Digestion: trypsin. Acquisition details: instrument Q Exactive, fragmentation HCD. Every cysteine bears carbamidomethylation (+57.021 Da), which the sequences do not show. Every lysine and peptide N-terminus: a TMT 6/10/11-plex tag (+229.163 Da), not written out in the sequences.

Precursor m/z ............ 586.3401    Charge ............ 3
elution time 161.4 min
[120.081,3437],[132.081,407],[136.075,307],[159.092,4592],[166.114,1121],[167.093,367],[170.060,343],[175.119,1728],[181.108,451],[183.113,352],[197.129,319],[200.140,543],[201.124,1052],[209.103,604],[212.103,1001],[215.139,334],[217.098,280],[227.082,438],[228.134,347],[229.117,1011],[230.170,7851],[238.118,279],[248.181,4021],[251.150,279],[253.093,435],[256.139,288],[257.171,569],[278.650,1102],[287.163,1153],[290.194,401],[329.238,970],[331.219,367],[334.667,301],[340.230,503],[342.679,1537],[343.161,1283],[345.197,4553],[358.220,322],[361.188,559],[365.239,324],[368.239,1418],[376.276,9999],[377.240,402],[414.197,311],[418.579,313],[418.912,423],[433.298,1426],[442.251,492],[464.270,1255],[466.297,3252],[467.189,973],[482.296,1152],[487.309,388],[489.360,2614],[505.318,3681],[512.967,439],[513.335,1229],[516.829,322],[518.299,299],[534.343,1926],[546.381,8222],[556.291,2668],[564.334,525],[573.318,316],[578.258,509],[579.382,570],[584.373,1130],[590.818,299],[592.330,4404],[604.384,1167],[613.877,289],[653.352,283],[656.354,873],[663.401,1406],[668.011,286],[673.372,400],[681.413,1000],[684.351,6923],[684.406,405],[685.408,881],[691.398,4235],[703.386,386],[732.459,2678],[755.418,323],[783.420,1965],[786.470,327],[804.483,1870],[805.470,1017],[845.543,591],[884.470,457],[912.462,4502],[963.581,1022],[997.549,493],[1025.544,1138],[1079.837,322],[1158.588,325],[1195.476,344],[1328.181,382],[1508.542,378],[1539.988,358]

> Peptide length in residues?
The peptide has 11 residues.

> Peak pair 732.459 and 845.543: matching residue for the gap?
The interval measures 113.084 and matches leucine or isoleucine (L/I), residue mass 113.084.

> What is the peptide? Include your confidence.
DPNQVELWGLK 99%

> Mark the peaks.
376.28 → y1
546.38 → y3
230.17 → cleaved tag
684.35 → b4
159.09 → imm W
345.20 → b1
912.46 → b6
732.46 → y4
556.29 → b3
489.36 → y2
783.42 → b5
1025.54 → b7
656.35 → a4
845.54 → y5
997.55 → a7
442.25 → b2
884.47 → a6
358.22 → y4-NH3 2+

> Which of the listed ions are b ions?
b1, b2, b3, b4, b5, b6 and b7.

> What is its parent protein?
Kunitz-type protease inhibitor 1 (SPINT1, O43278), residues 204 to 214.